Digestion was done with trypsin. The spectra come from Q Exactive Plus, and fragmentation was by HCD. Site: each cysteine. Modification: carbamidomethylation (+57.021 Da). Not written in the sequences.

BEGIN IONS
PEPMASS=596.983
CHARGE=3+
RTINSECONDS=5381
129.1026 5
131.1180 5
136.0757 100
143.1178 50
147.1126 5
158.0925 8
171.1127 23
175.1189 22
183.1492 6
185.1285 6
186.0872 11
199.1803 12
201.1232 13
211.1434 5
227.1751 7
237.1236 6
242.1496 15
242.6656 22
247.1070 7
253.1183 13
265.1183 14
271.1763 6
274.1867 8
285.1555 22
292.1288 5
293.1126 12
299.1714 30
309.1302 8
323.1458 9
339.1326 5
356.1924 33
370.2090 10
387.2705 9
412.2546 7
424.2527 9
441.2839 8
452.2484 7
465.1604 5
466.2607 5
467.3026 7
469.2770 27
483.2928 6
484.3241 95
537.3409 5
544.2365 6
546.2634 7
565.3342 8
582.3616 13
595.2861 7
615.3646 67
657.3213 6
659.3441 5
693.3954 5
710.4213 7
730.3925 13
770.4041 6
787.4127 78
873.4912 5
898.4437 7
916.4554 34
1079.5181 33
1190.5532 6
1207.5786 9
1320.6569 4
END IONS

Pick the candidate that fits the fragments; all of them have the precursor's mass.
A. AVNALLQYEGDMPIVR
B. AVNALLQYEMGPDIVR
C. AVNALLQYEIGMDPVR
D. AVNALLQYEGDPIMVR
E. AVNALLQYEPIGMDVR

Which one? A, AVNALLQYEGDMPIVR. b and y ions matched to peaks: 18 for A, 15 for B, 14 for C, 16 for D and 14 for E.

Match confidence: 0.99
Matched peaks: 136.0757 = immonium Y | 143.1178 = a2+ | 158.0925 = y1-NH3+ | 171.1127 = b2+ | 175.1189 = y1+ | 183.1492 = int PI-CO | 185.1285 = int AL | 186.0872 = int NA | 199.1803 = int LL-CO | 211.1434 = int PI | 227.1751 = int LL | 242.1496 = int LQ | 242.6656 = y4++ | 265.1183 = int YE-CO | 274.1867 = y2+ | 285.1555 = b3+ | 292.1288 = int QY | 293.1126 = int YE | 299.1714 = int NAL | 356.1924 = b4+ | 387.2705 = y3+ | 412.2546 = int NALL | 441.2839 = a5+ | 452.2484 = b5-NH3+ | 465.1604 = int YEGD | 467.3026 = y4-NH3+ | 469.2770 = b5+ | 484.3241 = y4+ | 565.3342 = b6-NH3+ | 582.3616 = b6+ | 595.2861 = y10-H2O++ | 615.3646 = y5+ | 693.3954 = b7-NH3+ | 710.4213 = b7+ | 730.3925 = y6+ | 787.4127 = y7+ | 898.4437 = y8-H2O+ | 916.4554 = y8+ | 1079.5181 = y9+ | 1190.5532 = y10-NH3+ | 1207.5786 = y10+ | 1320.6569 = y11+